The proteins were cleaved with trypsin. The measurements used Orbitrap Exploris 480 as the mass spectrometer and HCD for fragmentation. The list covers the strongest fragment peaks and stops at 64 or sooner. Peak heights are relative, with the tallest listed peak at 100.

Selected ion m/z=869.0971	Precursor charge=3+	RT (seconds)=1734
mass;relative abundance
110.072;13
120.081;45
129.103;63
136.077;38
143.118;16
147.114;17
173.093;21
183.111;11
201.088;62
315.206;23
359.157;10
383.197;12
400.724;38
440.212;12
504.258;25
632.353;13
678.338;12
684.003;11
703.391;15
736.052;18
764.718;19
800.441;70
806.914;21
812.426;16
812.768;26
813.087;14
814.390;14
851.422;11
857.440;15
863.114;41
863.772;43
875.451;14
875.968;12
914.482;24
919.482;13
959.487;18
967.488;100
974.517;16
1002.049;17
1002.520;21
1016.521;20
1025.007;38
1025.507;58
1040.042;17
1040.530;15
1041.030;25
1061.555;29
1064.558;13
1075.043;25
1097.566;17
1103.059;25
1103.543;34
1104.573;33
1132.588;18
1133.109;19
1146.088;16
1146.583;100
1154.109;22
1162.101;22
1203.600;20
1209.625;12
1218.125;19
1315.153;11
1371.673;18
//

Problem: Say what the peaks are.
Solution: 504.258 y_4 | 632.353 y_5 +K | 703.391 y_6 +A | 800.441 y_7 +P | 400.724 y_7 2+ | 914.482 y_8 +N | 1061.555 y_9 +F | 1371.673 y_11 +YF | 806.914 y_14 2+ +GAL | 875.451 y_15 2+ +H | 967.488 y_17 2+ +PS | 1025.007 y_18 2+ +D | 1103.059 y_20 2+ +GV | 1146.583 y_21 2+ +S | 764.718 y_21 3+ | 201.088 b_2 +EA | 383.197 b_4-H2O | 440.212 b_5-H2O | 173.093 a_2 | 863.114 prec-H2O 3+ | 359.157 internal SGVD | 110.072 immonium H | 120.081 immonium F | 136.077 immonium Y | 1025.507 y_18 2+ M+1

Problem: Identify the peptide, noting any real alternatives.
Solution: EALSGVDPSHGALYFFNPAKTNNR - 0.90